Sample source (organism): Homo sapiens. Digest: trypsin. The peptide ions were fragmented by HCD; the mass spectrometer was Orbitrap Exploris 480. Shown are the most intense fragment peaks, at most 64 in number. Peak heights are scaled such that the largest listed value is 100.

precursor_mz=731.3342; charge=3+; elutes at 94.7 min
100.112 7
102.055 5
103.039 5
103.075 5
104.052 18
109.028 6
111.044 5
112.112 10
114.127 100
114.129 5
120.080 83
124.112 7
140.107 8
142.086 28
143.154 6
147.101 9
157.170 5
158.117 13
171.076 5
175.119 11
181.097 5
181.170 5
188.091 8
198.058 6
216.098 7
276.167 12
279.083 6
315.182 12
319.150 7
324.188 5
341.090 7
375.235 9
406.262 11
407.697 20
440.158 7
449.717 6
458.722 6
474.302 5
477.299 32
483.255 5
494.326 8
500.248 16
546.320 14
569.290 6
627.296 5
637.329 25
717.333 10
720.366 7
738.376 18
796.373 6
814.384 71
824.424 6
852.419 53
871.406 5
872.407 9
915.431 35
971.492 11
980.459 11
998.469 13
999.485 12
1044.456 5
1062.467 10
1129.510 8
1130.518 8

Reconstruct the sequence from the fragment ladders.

The precursor ion at m/z 731.3342 carries charge 3+, so its neutral mass is 2190.981 Da.

The y series goes from the C-terminus, and its starting value is water plus a proton (19.018):
y1 175.119: +156.101 = R
y2 276.167: +101.048 = T
y3 375.235: +99.068 = V
y4 474.302: +99.067 = V
y5 717.333: +243.031 = Y(+79.97)
y6 814.384: +97.051 = P
y7 915.431: +101.047 = T
y8 1062.467: +147.036 = M(+15.99)
What is left from the last y ion to MH+: 1129.52 = a stretch that the mass alone does not identify

b ladder, read from the N-terminal end, beginning with a proton (1.007):
b1 406.262: +405.255 = T with the terminal +304.21
b2 477.299: +71.037 = A
b3 637.329: +160.030 = C(+57.02)
b4 738.376: +101.047 = T
b5 852.419: +114.043 = N
b6 999.485: +147.066 = F
b7 1130.518: +131.033 = M

The spectrum matches [+304.2071]-TAC[+57.0215]TNFMM[+15.9949]TPY[+79.9663]VVTR, whose calculated mass is 2190.984 Da.

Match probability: 98%
Fragment ions: imm. M (104.052) | imm. F (120.080) | y1 (175.119) | internal TN (216.098) | y2 (276.167) | internal MM[+15.9949] (279.083) | internal PY[+79.9663] (341.090) | y3 (375.235) | b1 (406.262) | y6 2+ (407.697) | internal PY[+79.9663]V (440.158) | y4 (474.302) | b2 (477.299) | b3 (637.329) | y5 (717.333) | b4-H2O (720.366) | b4 (738.376) | y6-H2O (796.373) | y6 (814.384) | a5 (824.424) | b5 (852.419) | y7 (915.431) | a6 (971.492) | y8-CH4SO (998.469) | b6 (999.485) | y8-H2O (1044.456) | y8 (1062.467) | y9-CH4SO (1129.510) | b7 (1130.518)